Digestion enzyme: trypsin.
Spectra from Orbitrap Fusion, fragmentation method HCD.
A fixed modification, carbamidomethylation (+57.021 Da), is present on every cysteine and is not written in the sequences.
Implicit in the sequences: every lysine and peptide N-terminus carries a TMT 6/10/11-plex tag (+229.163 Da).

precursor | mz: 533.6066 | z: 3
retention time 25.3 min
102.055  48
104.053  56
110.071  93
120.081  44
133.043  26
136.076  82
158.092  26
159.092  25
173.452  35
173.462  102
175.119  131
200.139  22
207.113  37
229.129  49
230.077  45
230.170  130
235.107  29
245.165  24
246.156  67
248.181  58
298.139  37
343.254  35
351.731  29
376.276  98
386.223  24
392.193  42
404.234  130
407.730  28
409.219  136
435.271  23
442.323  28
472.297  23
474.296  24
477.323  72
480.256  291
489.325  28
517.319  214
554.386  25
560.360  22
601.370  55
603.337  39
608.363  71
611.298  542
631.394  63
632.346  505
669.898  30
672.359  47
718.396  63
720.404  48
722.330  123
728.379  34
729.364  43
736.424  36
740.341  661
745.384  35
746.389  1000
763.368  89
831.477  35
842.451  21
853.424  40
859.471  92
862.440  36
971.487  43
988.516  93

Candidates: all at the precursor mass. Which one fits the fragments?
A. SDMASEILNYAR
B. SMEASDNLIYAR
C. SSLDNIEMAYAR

(C)
b and y ions matched: 3 for A, 3 for B and 13 for C.

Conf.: confident, 99%
Peak identities: {"immonium E": 102.06, "immonium M": 104.05, "immonium Y": 136.08, "y1-NH3+": 158.09, "y1+": 175.12, "internal AY-CO": 207.11, "y2-NH3+": 229.13, "internal DN": 230.08, "cleaved tag": 230.17, "internal AY": 235.11, "y2+": 246.16, "b2-H2O+": 386.22, "y3-NH3+": 392.19, "b2+": 404.23, "y3+": 409.22, "y4+": 480.26, "a3+": 489.33, "b3+": 517.32, "y5+": 611.30, "b4+": 632.35, "a5+": 718.40, "y6-H2O+": 722.33, "b5-H2O+": 728.38, "b5-NH3+": 729.36, "y6+": 740.34, "b5+": 746.39, "a6+": 831.48, "b6-NH3+": 842.45, "y7+": 853.42, "b6+": 859.47, "b7-NH3+": 971.49, "b7+": 988.52}